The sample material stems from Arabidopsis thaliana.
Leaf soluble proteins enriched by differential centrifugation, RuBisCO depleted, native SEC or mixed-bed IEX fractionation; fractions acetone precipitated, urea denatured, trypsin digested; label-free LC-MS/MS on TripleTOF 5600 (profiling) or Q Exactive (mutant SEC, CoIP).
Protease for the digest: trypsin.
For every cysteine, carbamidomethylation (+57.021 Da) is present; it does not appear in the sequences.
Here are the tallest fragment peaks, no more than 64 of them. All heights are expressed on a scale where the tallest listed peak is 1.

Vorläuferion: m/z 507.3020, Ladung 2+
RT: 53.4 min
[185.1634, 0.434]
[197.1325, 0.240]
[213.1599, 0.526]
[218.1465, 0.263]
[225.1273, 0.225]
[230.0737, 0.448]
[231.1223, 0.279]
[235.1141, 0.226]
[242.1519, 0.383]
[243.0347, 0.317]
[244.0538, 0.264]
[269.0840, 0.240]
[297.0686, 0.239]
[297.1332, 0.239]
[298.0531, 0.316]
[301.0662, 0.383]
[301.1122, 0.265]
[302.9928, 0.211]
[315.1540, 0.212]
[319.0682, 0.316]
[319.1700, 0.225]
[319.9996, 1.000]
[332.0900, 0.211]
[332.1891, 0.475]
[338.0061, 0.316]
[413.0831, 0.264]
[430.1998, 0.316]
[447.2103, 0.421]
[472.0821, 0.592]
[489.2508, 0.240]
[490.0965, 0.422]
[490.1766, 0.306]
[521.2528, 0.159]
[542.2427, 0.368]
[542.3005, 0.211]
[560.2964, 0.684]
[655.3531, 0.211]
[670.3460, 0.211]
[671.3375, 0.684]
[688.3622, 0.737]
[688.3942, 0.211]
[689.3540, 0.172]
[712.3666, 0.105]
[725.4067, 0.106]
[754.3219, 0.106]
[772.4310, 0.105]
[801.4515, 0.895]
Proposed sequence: LVLQIDNAK
Certainty: low, 50%
Not ruled out: LVIQIDNAK, low, 50%
The I/L forms fit the peaks equally well.
Precursor neutral mass: 1012.589 Da
Identified fragments, taking the likeliest candidate:
mz,ion
218.1465,y(2)
332.1891,y(3)
447.2103,y(4)
560.2964,y(5)
688.3622,y(6)
801.4515,y(7)
213.1599,b(2)
430.1998,y(4)-NH3
542.3005,y(5)-H2O
670.3460,y(6)-H2O
671.3375,y(6)-NH3
185.1634,a(2)
301.1122,int. DNA